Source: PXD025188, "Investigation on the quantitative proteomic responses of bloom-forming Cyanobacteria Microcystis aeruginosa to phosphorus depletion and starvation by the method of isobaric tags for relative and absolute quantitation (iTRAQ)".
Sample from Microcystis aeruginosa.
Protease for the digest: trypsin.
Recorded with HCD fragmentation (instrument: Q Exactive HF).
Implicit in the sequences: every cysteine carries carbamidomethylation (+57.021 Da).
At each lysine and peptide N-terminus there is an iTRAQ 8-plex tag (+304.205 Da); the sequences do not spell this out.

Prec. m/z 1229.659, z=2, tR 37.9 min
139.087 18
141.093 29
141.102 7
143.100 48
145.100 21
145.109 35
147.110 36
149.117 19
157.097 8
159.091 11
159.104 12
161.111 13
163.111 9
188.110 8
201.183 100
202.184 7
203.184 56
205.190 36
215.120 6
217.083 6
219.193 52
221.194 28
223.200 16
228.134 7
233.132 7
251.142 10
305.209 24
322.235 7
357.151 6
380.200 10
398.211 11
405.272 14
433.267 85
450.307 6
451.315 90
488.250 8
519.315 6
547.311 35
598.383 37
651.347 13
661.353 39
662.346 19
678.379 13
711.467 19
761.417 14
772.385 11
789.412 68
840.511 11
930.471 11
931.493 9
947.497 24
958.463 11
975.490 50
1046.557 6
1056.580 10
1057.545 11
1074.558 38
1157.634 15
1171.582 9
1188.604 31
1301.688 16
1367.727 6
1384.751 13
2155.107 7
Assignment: QNNQWVNITSEELFK (99%)
Calculated mass: 2457.3113 Da
Intensity explained: 51%
Cleavages seen: 13 of 14
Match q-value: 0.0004
From protein: Putative peroxiredoxin (MAE_62780, B0JLA1)
Protein's organism: Microcystis aeruginosa
Neutral mass: 2457.303 Da
Order not fixed by the main ion series: S10-E11
Assignments:
imm. W	159.091
internal SE	217.083
internal NI	228.134
cleaved tag	305.209
internal NNQ	357.151
a1+	405.272
b1+	433.267
y1+	451.315
a2+	519.315
b2+	547.311
y2+	598.383
b3+	661.353
y3+	711.467
a4+	761.417
b4-NH3+	772.385
b4+	789.412
y4+	840.511
y13-H2O++	947.497
b5-NH3+	958.463
b5+	975.490
a6+	1046.557
y6+	1056.580
b6-NH3+	1057.545
b6+	1074.558
y7+	1157.634
b7-NH3+	1171.582
b7+	1188.604
b8+	1301.688
y9-NH3+	1367.727
y9+	1384.751